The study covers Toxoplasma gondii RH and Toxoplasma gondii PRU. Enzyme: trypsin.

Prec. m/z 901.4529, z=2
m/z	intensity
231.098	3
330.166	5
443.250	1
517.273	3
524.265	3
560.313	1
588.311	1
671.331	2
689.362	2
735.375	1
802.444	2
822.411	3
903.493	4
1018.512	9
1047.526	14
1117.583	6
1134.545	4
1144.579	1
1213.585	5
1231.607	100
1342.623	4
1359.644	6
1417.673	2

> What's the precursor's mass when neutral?
1800.891 Da, obtained as 2 × (m/z − 1.00728).

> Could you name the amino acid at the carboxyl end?
R, that is, arginine.

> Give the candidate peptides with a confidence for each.
  TEVLQPSPGASFAPASSR: highly likely, 90%

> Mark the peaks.
y13: 1231.607
y11: 1047.526
b3: 330.166
y12: 1134.545
b2: 231.098
y8: 822.411
y5: 517.273
y11²⁺: 524.265
y14-H2O²⁺: 671.331
b4: 443.250
y6: 588.311
y7: 735.375

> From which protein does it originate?
AP2 domain transcription factor AP2X-1 (TGVEG_227900, V4ZKE7, Toxoplasma gondii), residues 1180 to 1197; the same sequence is also encoded elsewhere (other genes: 1).